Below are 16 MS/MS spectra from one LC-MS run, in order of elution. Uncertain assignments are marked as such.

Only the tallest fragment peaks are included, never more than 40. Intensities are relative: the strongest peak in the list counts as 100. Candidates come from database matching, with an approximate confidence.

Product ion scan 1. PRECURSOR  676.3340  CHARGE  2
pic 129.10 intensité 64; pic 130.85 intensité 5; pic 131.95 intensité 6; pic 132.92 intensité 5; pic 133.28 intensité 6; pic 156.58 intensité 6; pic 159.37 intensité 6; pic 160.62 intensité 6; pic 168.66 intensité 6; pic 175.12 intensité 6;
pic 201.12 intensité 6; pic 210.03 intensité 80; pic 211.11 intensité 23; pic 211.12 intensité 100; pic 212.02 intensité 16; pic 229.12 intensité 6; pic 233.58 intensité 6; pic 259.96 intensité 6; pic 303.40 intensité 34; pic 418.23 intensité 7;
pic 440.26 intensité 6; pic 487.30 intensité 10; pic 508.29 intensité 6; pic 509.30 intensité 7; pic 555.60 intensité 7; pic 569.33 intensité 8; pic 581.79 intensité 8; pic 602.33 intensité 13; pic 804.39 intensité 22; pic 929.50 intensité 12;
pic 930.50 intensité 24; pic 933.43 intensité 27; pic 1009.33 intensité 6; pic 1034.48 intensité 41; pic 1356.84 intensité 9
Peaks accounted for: 175.12 = y1, 487.30 = y4, 602.33 = y5, 804.39 = y7, 933.43 = y8, 1034.48 = y9, 581.79 = y10(2+), 418.23 = b4
Best match: STKTESDDALQR selected as M+1
Conf.: 0.99

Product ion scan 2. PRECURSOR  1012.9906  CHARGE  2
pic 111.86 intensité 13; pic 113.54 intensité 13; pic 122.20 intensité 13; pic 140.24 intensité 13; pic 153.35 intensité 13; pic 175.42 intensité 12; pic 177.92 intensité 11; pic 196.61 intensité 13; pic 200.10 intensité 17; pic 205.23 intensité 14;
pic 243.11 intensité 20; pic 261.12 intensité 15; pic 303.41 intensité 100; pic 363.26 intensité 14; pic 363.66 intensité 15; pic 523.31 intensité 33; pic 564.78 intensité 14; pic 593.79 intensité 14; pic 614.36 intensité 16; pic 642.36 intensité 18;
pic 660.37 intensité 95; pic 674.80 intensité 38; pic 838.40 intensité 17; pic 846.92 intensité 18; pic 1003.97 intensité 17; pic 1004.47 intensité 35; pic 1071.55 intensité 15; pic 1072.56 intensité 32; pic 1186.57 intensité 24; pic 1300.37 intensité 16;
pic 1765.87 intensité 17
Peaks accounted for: 261.12 = y2, 838.40 = y7, 523.31 = b4, 660.37 = b5, 1071.55 = b9, 1186.57 = b10, 593.79 = b10(2+), 846.92 = b14(2+), 243.11 = y2-H2O, 642.36 = b5-H2O, 1003.97 = prec-NH3(2+), 1004.47 = prec-NH3(2+) iso1, 1072.56 = b9 iso1
Best match: RTHKHPAQDDLTYEAQN selected as M+1
Conf.: 0.90

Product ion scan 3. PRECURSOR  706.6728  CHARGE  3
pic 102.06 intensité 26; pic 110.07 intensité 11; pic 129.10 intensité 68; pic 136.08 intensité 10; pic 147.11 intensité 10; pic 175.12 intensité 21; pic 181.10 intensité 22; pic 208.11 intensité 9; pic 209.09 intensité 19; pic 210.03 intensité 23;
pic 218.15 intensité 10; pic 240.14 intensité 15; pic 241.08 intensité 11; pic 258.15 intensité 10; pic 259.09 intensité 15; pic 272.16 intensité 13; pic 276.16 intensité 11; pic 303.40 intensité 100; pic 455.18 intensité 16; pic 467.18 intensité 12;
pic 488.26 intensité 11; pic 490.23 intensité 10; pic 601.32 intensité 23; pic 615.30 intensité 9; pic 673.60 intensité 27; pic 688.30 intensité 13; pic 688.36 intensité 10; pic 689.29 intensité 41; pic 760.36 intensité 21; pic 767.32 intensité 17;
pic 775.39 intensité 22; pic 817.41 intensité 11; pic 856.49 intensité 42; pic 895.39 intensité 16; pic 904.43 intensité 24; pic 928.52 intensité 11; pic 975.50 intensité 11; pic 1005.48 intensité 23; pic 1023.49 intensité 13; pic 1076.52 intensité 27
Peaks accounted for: 147.11 = y1, 276.16 = y2, 601.32 = y5, 688.36 = y6, 775.39 = y7, 904.43 = y8, 1005.48 = y9, 1076.52 = y10, 817.41 = y15(2+), 129.10 = y1-H2O, 258.15 = y2-H2O, 208.11 = b2-H2O, 209.09 = b2-NH3, 467.18 = b4-NH3, 767.32 = b7-H2O, 895.39 = b8-H2O, 102.06 = imm E
Best match: QPEEATEQKATESSPEVEK selected as M+1
Conf.: 0.99

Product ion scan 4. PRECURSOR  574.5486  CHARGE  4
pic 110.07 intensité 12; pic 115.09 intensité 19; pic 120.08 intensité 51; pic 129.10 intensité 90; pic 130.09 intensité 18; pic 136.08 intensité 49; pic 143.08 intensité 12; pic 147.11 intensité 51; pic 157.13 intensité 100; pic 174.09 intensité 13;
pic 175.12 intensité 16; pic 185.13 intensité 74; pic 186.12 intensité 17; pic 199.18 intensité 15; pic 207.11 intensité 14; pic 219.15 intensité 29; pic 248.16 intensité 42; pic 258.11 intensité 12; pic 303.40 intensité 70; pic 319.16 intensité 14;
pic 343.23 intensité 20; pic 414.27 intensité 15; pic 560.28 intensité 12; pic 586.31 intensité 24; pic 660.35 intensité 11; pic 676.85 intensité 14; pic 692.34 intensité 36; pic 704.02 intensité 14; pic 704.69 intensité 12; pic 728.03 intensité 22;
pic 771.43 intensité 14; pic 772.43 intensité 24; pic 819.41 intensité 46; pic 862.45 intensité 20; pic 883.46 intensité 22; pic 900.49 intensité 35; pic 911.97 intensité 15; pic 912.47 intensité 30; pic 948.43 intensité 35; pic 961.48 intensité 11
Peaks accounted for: 147.11 = y1, 248.16 = y2, 692.34 = y6, 862.45 = y8, 819.41 = y15(2+), 883.46 = y16(2+), 911.97 = y17(2+), 704.02 = y20(3+), 185.13 = b2, 129.10 = y1-H2O, 130.09 = y1-NH3, 343.23 = y3-H2O, 157.13 = a2, 115.09 = internal AA-CO, 143.08 = internal AA, 186.12 = internal GK, 258.11 = internal AAD, 120.08 = imm F, 912.47 = y17(2+) iso1
Best match: LAADTGKGGQREFTGLGNC(+57.02)LTK selected as M+1
Conf.: 0.90

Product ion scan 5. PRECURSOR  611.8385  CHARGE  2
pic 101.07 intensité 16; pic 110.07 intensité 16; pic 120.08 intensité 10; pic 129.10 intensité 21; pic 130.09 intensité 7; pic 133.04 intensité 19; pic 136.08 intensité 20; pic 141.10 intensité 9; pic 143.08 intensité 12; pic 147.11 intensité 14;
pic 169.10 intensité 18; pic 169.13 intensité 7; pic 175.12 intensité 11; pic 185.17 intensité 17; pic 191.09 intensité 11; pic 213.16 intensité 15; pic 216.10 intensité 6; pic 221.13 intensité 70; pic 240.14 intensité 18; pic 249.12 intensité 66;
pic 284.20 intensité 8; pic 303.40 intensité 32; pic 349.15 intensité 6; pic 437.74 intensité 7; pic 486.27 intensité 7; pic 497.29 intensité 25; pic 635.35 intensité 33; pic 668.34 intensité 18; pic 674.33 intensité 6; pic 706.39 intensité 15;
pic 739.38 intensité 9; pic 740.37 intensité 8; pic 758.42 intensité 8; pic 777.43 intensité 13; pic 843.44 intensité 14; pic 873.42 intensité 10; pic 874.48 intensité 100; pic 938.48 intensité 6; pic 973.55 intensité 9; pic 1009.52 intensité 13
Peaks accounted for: 175.12 = y1, 635.35 = y5, 706.39 = y6, 777.43 = y7, 874.48 = y8, 437.74 = y8(2+), 973.55 = y9, 249.12 = b2, 221.13 = a2, 141.10 = internal PA-CO, 143.08 = internal AA, 169.10 = internal PA, 240.14 = internal PAA, 120.08 = imm F, 136.08 = imm Y
Best match: TFVPAAPVYTR selected as M+1
Conf.: 0.99

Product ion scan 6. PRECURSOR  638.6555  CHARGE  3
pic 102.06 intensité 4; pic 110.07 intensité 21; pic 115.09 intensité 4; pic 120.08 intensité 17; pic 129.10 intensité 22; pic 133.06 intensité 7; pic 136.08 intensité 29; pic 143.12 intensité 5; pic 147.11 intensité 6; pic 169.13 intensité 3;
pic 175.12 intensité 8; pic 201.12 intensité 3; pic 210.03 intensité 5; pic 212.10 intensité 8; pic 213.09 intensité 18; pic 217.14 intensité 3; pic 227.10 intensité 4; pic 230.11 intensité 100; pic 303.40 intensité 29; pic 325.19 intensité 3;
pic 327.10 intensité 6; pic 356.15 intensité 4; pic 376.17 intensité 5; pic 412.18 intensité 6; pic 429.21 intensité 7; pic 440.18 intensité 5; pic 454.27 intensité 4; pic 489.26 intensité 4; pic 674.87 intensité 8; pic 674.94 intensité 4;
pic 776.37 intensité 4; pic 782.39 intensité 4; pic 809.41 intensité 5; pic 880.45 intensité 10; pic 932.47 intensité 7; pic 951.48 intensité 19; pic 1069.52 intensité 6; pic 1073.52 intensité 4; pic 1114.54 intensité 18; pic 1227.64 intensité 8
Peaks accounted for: 133.06 = y1, 230.11 = y2, 454.27 = b4, 809.41 = b7, 880.45 = b8, 951.48 = b9, 1114.54 = b10, 1227.64 = b11, 212.10 = y2-H2O, 213.09 = y2-NH3, 325.19 = y3-H2O, 227.10 = internal PE, 356.15 = internal PEE, 102.06 = imm E, 136.08 = imm Y
Best match: KPIDPEEAAYINN(+0.98)GGIPN selected as M+1
Conf.: 0.55
Close rivals: KPIDPEEAAYINNGGIPN selected as M+2, 0.25; KPIDPEEAAYIN(+0.98)NGGIPN selected as M+1, 0.10

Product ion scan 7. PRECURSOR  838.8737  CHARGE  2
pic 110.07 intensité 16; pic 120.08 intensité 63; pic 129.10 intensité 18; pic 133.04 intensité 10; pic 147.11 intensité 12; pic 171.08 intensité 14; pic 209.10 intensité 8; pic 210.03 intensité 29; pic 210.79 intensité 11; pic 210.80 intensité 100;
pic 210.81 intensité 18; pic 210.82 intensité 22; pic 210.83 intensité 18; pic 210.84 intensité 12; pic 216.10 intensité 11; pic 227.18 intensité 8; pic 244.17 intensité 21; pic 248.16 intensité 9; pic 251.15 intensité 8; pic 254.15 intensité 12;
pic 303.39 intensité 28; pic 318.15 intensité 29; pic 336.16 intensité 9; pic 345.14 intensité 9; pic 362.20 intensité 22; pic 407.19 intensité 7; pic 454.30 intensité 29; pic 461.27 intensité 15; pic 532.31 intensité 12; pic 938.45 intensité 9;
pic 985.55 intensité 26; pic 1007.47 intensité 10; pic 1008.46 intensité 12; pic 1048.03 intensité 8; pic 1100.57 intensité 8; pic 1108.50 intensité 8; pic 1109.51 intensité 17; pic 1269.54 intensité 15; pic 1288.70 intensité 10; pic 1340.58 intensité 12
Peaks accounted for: 147.11 = y1, 248.16 = y2, 362.20 = y3, 461.27 = y4, 532.31 = y5, 1007.47 = y8, 1108.50 = y9, 336.16 = b3, 407.19 = b4, 129.10 = y1-H2O, 171.08 = b2-H2O, 318.15 = b3-H2O, 120.08 = imm F, 133.04 = imm C(cam), 1008.46 = y8 iso1, 1109.51 = y9 iso1
Best match: STFAC(+57.02)TC(+57.02)WEAVNTK selected as M+2
Conf.: 0.99

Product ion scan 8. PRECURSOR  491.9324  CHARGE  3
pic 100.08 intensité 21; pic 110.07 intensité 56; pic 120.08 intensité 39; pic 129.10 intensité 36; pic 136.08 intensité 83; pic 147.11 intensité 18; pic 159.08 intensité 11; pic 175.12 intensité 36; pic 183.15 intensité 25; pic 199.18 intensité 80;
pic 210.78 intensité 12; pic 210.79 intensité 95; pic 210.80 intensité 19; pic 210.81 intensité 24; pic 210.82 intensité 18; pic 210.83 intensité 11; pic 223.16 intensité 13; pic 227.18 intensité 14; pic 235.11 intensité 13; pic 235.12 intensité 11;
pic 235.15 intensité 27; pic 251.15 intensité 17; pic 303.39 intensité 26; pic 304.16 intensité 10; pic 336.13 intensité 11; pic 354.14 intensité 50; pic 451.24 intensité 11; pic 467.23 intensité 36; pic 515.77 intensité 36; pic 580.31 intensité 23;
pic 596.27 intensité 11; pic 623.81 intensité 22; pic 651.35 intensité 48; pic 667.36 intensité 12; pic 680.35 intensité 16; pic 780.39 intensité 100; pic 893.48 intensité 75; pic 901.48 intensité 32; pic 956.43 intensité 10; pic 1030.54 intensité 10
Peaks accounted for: 175.12 = y1, 304.16 = y2, 467.23 = y3, 651.35 = y5, 780.39 = y6, 1030.54 = y8, 515.77 = y8(2+), 623.81 = y10(2+), 680.35 = y11(2+), 227.18 = b2, 580.31 = b5, 893.48 = b8, 199.18 = a2, 223.16 = internal HL-CO, 251.15 = internal HL, 336.13 = internal SEH-H2O, 354.14 = internal SEH, 110.07 = imm H, 136.08 = imm Y
Best match: LLSEHLEALYER selected as M+1
Conf.: 0.99

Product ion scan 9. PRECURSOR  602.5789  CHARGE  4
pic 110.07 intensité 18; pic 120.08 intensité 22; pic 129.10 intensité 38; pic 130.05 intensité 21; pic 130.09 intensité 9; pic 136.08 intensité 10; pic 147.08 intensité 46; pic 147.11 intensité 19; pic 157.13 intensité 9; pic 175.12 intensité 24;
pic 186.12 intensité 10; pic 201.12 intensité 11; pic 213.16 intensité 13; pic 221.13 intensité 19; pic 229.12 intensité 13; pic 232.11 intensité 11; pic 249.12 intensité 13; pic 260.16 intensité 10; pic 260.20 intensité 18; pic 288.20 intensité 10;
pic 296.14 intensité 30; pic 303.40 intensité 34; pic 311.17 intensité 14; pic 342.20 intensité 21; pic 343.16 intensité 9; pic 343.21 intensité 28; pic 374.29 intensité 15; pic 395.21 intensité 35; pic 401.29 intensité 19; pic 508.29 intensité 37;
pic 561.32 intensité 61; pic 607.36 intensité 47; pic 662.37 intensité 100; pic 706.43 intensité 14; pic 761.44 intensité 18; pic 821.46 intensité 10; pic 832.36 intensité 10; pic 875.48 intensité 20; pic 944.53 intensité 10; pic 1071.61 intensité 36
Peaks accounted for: 175.12 = y1, 288.20 = y2, 401.29 = y3, 561.32 = y4, 662.37 = y5, 761.44 = y6, 875.48 = y7, 1071.61 = y9, 296.14 = b3, 395.21 = b4, 508.29 = b5, 607.36 = b6, 706.43 = b7, 821.46 = b8, 201.12 = internal VT, 213.16 = internal VL, 311.17 = internal PVN, 110.07 = imm H
Best match: TGHVLVVDEADKAPVNVTC(+57.02)ILR selected as M+1
Conf.: 0.99

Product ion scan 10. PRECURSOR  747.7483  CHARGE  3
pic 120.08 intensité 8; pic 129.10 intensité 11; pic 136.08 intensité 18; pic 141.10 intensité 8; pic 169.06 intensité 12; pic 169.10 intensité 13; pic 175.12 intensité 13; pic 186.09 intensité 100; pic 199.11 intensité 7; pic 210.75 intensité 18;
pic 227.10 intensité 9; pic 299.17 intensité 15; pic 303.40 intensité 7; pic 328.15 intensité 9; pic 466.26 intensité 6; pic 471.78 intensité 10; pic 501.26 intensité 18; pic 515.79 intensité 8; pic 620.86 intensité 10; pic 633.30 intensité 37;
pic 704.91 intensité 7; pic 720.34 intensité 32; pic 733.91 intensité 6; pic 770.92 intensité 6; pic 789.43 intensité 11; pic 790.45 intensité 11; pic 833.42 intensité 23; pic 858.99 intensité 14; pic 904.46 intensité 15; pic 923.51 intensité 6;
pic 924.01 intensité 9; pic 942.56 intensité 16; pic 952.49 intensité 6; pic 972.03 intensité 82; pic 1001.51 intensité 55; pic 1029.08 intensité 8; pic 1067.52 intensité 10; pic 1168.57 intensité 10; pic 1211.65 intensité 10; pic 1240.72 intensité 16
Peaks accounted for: 175.12 = y1, 633.30 = y5, 720.34 = y6, 833.42 = y7, 904.46 = y8, 1001.51 = y9, 501.26 = y9(2+), 1211.65 = y11, 733.91 = y13(2+), 790.45 = y14(2+), 858.99 = y15(2+), 923.51 = y16(2+), 972.03 = y17(2+), 186.09 = b2, 299.17 = b3, 466.26 = b8(2+), 515.79 = b9(2+), 1240.72 = b11, 620.86 = b11(2+), 704.91 = b13(2+), 169.06 = b2-NH3, 141.10 = internal PA-CO, 169.10 = internal PA, 199.11 = internal PT, 227.10 = internal PE, 924.01 = y16(2+) iso1
Best match: ANLPEHIRVPLPALSPTMER
Conf.: 0.99

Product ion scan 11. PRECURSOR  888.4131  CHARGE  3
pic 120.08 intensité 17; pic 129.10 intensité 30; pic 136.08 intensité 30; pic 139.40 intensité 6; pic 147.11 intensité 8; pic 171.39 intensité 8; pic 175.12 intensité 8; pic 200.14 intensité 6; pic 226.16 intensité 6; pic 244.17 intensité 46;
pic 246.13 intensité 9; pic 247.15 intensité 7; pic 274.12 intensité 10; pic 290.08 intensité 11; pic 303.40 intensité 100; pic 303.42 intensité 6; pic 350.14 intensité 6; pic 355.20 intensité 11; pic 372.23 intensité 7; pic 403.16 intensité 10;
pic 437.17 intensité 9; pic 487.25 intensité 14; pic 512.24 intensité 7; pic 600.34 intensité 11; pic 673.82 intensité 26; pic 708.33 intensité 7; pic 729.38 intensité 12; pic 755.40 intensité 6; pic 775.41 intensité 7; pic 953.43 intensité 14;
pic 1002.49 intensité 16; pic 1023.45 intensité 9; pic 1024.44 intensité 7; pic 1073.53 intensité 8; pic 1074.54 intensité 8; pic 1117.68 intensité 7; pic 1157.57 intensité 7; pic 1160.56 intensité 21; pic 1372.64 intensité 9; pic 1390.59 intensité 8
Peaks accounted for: 147.11 = y1, 244.17 = y2, 372.23 = y3, 487.25 = y4, 600.34 = y5, 729.38 = y6, 1002.49 = y8, 1073.53 = y9, 1160.56 = y10, 953.43 = b8, 129.10 = y1-H2O, 226.16 = y2-H2O, 355.20 = y3-NH3, 1023.45 = b18-NH3(2+), 274.12 = internal IC(+57.02), 290.08 = internal C(+57.02)E, 350.14 = internal YAD, 403.16 = internal IC(+57.02)E, 437.17 = internal SYAD, 120.08 = imm F, 136.08 = imm Y, 1074.54 = y9 iso1
Best match: KFMM(+15.99)GDNISYADLSAIC(+57.02)EIDQPK selected as M+1
Conf.: 0.40
Close rivals: KFM(+15.99)MGDNISYADLSAIC(+57.02)EIDQPK selected as M+1, 0.40; KFM(+15.99)MGDN(+0.98)ISYADLSAIC(+57.02)EIDQPK, 0.05

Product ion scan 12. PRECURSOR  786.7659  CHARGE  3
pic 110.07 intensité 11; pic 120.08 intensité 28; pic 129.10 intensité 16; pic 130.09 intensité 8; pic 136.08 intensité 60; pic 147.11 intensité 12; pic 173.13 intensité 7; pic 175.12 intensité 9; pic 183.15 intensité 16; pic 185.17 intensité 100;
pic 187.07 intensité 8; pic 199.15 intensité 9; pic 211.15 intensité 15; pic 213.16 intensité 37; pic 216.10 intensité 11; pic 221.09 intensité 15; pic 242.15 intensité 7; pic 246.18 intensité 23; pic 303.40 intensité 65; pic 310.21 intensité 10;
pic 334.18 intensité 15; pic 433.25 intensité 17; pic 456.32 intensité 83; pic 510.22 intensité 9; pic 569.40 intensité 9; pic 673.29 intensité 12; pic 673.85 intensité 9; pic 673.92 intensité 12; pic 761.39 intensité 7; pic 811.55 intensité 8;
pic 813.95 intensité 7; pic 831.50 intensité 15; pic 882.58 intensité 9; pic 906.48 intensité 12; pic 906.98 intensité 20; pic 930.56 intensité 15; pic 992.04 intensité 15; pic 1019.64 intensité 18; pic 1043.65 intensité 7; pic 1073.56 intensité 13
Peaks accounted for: 147.11 = y1, 246.18 = y2, 456.32 = y4, 569.40 = y5, 811.55 = y7, 882.58 = y8, 1019.64 = y9, 906.98 = y16(2+), 992.04 = y18(2+), 1073.56 = y19(2+), 213.16 = b2, 433.25 = b4, 129.10 = y1-H2O, 130.09 = y1-NH3, 185.17 = a2, 183.15 = internal IP-CO, 187.07 = internal GE, 211.15 = internal IP, 221.09 = internal YG, 310.21 = internal PIV, 334.18 = internal IYG, 110.07 = imm H, 120.08 = imm F, 136.08 = imm Y
Best match: VIYGLGEFN(+0.98)DMVHANKIPIVK
Conf.: 0.65
Close rivals: VIYGLGEFNDMVHANKIPIVK selected as M+1, 0.25

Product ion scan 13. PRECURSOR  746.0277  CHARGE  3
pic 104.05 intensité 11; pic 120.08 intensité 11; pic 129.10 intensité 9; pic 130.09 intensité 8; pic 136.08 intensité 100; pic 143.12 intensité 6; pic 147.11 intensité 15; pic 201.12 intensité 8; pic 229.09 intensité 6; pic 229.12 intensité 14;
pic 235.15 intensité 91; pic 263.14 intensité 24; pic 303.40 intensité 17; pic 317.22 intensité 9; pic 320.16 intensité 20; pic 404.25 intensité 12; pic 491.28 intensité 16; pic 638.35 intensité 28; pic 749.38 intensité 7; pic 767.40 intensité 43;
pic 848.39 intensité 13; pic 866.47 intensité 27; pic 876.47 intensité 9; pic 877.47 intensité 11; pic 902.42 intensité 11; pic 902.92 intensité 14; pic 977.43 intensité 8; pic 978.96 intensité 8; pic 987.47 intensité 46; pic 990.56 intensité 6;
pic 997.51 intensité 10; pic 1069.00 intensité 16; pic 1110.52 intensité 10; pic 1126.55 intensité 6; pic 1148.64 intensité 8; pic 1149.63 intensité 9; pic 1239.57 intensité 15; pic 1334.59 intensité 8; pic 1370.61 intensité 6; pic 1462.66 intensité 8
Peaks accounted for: 147.11 = y1, 317.22 = y3, 404.25 = y4, 491.28 = y5, 638.35 = y6, 767.40 = y7, 866.47 = y8, 997.51 = y9, 1126.55 = y10, 1334.59 = y12, 1462.66 = y13, 902.42 = y16(2+), 987.47 = y18(2+), 1069.00 = y19(2+), 263.14 = b2, 320.16 = b3, 1110.52 = b10, 1239.57 = b11, 1370.61 = b12, 129.10 = y1-H2O, 130.09 = y1-NH3, 978.96 = y18-NH3(2+), 235.15 = a2, 201.12 = internal VE-CO, 229.09 = internal NN, 229.12 = internal VE, 104.05 = imm M, 120.08 = imm F, 136.08 = imm Y, 902.92 = y16(2+) iso1
Best match: VYGLNNIQADEMVEFSSGLK with a sodium ion in place of a proton (+21.982 Da) (unlocalised)
Conf.: 0.90

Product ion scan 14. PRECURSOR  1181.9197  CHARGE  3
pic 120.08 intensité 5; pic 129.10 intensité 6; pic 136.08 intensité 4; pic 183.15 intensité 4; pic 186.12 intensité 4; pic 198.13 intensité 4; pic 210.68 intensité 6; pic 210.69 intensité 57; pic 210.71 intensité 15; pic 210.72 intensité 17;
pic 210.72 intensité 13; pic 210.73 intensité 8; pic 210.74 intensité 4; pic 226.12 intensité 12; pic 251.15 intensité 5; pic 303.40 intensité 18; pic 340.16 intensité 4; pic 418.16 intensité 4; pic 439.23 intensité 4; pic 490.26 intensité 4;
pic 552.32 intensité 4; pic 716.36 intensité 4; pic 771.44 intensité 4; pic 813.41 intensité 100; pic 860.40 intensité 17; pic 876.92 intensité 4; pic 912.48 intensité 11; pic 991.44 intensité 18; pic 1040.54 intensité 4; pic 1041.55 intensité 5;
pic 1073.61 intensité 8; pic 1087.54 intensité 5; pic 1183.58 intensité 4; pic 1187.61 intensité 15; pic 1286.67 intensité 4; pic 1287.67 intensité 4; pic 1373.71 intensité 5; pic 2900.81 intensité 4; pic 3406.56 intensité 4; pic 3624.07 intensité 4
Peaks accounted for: 490.26 = y4, 716.36 = y6, 813.41 = y7, 912.48 = y8, 1040.54 = y9, 1187.61 = y10, 1286.67 = y11, 1373.71 = y12, 251.15 = b2, 860.40 = b7, 991.44 = b8, 340.16 = internal PNQ, 418.16 = internal SNDT, 439.23 = internal PNQV, 552.32 = internal PNQVI, 120.08 = imm F, 136.08 = imm Y, 1041.55 = y9 iso1, 1287.67 = y11 iso1
Best match: LHMESYVMPNQVISNDTPISVFQVPPESVER selected as M+1
Conf.: 0.65
Close rivals: LHMESYVMPNQVISN(+0.98)DTPISVFQVPPESVER, 0.10; LHMESYVMPN(+0.98)QVISNDTPISVFQVPPESVER, 0.10

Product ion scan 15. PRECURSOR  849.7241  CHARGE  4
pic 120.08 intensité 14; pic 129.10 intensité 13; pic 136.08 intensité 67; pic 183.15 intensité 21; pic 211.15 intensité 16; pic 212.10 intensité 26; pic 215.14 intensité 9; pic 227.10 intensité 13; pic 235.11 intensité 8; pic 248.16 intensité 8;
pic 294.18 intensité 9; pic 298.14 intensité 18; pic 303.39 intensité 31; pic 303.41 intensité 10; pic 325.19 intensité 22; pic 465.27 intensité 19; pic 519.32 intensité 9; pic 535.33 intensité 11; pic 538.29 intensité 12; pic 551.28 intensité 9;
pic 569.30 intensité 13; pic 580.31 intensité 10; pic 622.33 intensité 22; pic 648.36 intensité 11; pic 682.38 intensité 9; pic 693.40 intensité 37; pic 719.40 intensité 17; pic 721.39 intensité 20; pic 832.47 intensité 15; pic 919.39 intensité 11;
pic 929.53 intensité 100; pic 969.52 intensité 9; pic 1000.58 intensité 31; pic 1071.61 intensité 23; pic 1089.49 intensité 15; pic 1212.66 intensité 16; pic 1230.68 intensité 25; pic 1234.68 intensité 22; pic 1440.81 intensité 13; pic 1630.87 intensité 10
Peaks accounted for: 248.16 = y2, 519.32 = y5, 648.36 = y6, 719.40 = y7, 929.53 = y9, 465.27 = y9(2+), 1071.61 = y11, 1234.68 = y12, 1630.87 = y16, 580.31 = b5, 693.40 = b6, 1000.58 = b9, 1230.68 = b11, 1440.81 = b13, 129.10 = y1-H2O, 969.52 = y19-NH3(2+), 1212.66 = b11-H2O, 215.14 = a2, 183.15 = internal LP-CO, 211.15 = internal LP, 212.10 = internal PN, 227.10 = internal EP, 235.11 = internal YA, 298.14 = internal PEA, 325.19 = internal LPN, 535.33 = internal PLPNL, 538.29 = internal PPLTE, 551.28 = internal PNLPE, 569.30 = internal PLAESA, 622.33 = internal PNLPEA, 136.08 = imm Y
Best match: EIVTHLPPLTEPLPNLPEAVYAAPLAESAITK selected as M+1
Conf.: 0.90

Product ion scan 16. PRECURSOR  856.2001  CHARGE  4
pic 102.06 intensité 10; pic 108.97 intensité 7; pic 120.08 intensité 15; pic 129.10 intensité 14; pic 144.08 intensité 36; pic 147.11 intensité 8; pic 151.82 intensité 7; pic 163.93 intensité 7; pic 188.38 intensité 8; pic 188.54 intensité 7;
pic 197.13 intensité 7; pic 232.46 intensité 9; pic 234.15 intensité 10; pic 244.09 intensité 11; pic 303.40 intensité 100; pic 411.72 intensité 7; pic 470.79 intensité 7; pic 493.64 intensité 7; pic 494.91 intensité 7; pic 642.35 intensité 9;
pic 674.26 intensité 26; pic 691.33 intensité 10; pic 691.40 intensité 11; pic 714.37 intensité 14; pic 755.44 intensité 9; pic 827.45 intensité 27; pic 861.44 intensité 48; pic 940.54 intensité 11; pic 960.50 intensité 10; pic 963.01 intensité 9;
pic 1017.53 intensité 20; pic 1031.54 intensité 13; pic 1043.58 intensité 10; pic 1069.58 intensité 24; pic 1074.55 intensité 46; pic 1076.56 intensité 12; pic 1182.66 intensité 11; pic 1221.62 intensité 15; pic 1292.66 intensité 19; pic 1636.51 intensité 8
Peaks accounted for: 147.11 = y1, 234.15 = y2, 691.40 = y6, 1221.62 = y11, 1292.66 = y12, 714.37 = b6, 827.45 = b7, 940.54 = b8, 1069.58 = b9, 1182.66 = b10, 129.10 = y1-H2O, 1043.58 = y10-H2O, 102.06 = imm E, 120.08 = imm F
Best match: KLEDIDLIEINEAFAAQTLAC(+57.02)ADALKLDTSK selected as M+2
Conf.: 0.70
Close rivals: KLEDIDLIEIN(+0.98)EAFAAQTLAC(+57.02)ADALKLDTSK selected as M+1, 0.10; KLEDIDLIEINEAFAAQ(+0.98)TLAC(+57.02)ADALKLDTSK selected as M+1, 0.05

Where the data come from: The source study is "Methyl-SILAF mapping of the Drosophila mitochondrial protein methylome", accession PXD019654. Organism(s): Drosophila melanogaster. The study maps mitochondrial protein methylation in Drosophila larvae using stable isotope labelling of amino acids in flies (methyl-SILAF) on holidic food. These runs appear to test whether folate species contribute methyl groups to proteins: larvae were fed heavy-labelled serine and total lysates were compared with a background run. Cleavage enzyme: trypsin. MS/MS fragmentation: HCD.